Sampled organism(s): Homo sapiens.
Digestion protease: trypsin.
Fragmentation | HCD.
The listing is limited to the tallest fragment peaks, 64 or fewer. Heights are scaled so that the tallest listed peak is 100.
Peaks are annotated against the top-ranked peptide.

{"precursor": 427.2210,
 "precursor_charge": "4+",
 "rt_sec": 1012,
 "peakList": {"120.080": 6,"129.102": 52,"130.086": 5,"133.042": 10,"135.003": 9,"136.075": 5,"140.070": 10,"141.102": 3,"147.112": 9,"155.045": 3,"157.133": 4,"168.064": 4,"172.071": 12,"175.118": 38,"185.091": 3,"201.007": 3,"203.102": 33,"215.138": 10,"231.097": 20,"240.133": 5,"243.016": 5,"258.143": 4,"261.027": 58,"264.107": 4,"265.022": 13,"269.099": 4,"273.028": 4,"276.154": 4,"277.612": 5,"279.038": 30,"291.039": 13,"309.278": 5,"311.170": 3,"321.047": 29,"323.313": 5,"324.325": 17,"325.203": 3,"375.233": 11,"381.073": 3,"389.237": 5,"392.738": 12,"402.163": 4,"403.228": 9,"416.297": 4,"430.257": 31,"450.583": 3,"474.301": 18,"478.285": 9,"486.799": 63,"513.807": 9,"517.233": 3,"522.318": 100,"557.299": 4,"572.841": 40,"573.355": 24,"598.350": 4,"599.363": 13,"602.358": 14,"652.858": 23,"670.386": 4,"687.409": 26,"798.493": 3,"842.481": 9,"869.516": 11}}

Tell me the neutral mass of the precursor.
Take the m/z, subtract 1.00728, multiply what remains by 4, and you get 1704.855 Da.

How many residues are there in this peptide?
A total of 15 residues.

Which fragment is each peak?
522.318 [y9^2] | 486.799 [y8^2] | 572.841 [y10^2] | 175.118 [y1] | 203.102 [a2] | 430.257 [y7^2] | 652.858 [y11^2] | 231.097 [b2] | 602.358 [y5] | 172.071 [int. GN] | 133.042 [immonium C(cam)] | 215.138 [int. LT] | 513.807 [y9-17^2] | 842.481 [y7-17] | 478.285 [y8-17^2] | 402.163 [b4] | 416.297 [y3]

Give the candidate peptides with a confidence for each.
  TEGNC[+57.0215]TALTRGELKR (confident, 99%)

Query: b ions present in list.
b2 and b4.

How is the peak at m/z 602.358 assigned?
The peak at m/z 602.358 comes from y5, that is, the last 5 residues (GELKR), charge 1+.